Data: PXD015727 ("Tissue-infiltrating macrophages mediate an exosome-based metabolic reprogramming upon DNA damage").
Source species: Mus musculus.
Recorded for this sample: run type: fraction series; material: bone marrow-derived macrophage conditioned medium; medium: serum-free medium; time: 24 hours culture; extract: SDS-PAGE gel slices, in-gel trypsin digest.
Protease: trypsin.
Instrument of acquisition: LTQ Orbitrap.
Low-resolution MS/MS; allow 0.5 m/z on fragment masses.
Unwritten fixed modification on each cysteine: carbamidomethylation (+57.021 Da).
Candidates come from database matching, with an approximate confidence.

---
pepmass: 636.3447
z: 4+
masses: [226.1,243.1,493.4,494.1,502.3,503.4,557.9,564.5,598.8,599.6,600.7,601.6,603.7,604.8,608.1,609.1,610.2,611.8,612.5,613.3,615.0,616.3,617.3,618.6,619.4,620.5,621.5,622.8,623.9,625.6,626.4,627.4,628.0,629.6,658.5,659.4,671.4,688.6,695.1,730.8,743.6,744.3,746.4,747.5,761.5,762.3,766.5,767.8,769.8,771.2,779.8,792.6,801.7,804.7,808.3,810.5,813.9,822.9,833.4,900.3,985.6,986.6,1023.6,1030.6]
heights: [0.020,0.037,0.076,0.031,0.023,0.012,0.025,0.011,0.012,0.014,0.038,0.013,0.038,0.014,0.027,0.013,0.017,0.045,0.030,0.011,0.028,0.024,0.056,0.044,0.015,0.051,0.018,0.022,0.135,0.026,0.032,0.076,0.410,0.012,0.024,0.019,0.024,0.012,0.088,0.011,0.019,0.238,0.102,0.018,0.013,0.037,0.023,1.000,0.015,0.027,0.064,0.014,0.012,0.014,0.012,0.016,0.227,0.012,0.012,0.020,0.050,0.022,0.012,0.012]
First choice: NQAM[Oxidation]ALVEEALKKDPSAIDTLLR (confident)
PTMs: oxidation on M4
Error: +1.0 ppm
Explained intensity: 48%
Bonds covered: 7 of 22
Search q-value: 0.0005
Protein: Interferon-induced protein with tetratricopeptide repeats 2 (Ifit2, Q64112)
Neutral mass: 2541.350 Da
Residues whose order the peaks leave open: N1-Q2, A3-M4, A5-V7, E8-K12, K13-D14, P15-I18, T20-R23
Ions assigned:
* 502.3 = y4
* 617.3 = y5 +D
* 985.6 = y9
* 493.4 = y9++
* 615.0 = y11++ +KD
* 900.3 = y16++
* 695.1 = y19+++ +ALV
* 767.8 = y21+++ +AM[Oxidation]
* 243.1 = b2 +NQ
* 744.3 = b7
* 746.4 = b21-H2O+++
* 986.6 = y9 13C